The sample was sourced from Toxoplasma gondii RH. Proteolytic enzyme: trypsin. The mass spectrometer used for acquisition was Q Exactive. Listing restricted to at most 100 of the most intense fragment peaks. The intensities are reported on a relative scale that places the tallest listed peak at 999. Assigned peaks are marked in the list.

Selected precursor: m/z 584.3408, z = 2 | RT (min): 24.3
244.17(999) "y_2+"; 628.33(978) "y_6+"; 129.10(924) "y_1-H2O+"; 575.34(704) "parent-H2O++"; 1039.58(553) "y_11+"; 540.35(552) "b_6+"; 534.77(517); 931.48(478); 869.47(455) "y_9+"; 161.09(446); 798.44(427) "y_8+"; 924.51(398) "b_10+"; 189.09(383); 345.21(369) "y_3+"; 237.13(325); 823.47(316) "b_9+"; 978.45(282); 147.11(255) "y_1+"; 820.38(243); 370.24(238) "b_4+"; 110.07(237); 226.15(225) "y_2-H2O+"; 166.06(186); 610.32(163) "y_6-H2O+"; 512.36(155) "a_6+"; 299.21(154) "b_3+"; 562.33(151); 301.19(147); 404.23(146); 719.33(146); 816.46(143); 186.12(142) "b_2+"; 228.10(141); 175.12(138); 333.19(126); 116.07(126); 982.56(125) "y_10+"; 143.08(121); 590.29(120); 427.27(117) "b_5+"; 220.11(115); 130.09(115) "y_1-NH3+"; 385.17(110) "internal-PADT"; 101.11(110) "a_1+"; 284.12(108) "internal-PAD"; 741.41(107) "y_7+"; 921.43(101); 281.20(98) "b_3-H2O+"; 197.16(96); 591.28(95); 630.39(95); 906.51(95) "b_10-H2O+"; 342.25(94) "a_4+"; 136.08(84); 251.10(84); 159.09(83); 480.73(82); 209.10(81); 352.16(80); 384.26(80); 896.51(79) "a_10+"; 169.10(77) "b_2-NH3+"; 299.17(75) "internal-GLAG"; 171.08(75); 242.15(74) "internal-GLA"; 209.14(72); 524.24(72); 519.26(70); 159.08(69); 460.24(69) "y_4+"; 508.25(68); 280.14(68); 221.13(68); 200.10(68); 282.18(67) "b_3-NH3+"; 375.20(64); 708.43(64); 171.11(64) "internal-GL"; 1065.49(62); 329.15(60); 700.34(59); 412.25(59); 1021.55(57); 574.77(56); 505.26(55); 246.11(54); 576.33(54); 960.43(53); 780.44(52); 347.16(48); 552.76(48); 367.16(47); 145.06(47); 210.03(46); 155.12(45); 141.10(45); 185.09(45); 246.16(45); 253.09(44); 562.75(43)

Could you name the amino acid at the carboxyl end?
Lysine [K].

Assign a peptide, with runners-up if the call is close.
KGLAGIPADTPK
Chance of being right: 0.99

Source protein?
60S ribosomal protein L13 (TGVEG_263050, A0A125YII2), residues 276 to 287 (other genes whose proteins hold it: 1).